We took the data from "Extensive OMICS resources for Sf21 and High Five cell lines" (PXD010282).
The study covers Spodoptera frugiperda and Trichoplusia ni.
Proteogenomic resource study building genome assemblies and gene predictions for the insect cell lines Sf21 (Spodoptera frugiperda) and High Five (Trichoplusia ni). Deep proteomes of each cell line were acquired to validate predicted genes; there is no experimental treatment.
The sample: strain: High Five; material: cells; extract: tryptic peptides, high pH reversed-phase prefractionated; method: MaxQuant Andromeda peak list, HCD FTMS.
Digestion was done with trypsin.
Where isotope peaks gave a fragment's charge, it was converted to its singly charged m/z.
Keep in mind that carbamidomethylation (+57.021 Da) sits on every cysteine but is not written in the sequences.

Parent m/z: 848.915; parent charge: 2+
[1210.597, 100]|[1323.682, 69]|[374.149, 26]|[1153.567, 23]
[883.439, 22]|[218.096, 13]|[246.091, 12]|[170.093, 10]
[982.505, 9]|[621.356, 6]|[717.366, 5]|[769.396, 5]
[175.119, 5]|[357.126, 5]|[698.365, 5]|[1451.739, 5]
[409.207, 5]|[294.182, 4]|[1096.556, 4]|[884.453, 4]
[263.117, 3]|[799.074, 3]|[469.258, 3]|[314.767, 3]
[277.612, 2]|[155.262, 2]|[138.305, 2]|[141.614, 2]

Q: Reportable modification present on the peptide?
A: No.

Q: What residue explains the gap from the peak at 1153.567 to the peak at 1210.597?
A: Gap 57.030: glycine (G), residue mass 57.021.

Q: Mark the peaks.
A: {"y(1)+": 175.119, "y(3)+": 469.258, "y(5)+": 698.365, "y(6)+": 769.396, "y(7)+": 883.439, "y(8)+": 982.505, "y(9)+": 1096.556, "y(10)+": 1153.567, "y(11)+": 1210.597, "y(12)+": 1323.682, "y(13)+": 1451.739, "b(2)+": 246.091, "b(3)+": 374.149, "y(13)-H2O++": 717.366, "b(3)-NH3+": 357.126, "a(2)+": 218.096}

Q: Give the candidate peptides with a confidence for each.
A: NMQLGGNVNATQFFR
P(correct): 99%

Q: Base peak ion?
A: At m/z 1210.597: y(11)+, corresponding to the last 11 residues (GGNVNATQFFR), charge 1+.

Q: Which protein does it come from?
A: ADP-ribosylation factor GTPase-activating protein 2 (LOC118271031, A0A9R0D700, Spodoptera frugiperda), residues 80 to 94 (other genes whose proteins hold it: 2).